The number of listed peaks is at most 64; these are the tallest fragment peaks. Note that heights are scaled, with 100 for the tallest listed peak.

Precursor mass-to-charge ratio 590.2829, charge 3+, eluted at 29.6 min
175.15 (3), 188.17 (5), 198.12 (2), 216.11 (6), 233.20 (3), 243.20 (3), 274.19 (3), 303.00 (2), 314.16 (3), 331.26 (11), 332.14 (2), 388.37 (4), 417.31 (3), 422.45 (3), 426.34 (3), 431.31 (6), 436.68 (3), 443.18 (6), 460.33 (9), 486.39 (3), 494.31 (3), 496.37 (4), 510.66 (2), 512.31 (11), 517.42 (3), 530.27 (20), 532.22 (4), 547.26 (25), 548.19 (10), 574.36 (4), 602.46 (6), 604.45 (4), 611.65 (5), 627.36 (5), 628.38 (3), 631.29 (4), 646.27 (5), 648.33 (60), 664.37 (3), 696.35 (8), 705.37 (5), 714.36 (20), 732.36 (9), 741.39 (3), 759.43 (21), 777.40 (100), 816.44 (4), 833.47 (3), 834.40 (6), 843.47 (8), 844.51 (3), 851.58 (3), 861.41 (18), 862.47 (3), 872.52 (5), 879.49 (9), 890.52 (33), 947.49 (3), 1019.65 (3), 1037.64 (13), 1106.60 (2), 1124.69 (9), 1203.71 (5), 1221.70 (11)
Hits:
#1 [Carbamidomethyl]-SASGTSPSFIETSEGVR 70%
Observed mass: 1767.827 Da
Fragment ions: y1 175.15, a2 188.17, b2-H2O 198.12, b2 216.11, y2 274.19, y3 331.26, y4 460.33, b6-H2O or y5-NH3 530.27, y5 547.26, b7-H2O 627.36, y6 648.33, y13²⁺ 705.37, b8-H2O 714.36, b8 732.36, y7-H2O 759.43, y7 777.40, b9-H2O 861.41, b9-H2O+i 862.47, y8-H2O 872.52, b9 879.49, y8 890.52, y9 1037.64, y10-H2O 1106.60, y10 1124.69, y11 1221.70

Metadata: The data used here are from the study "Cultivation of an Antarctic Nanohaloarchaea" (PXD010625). The digestion used trypsin. Data acquired on Orbitrap Fusion Lumos. MS2 resolution: low (0.5 m/z tolerance).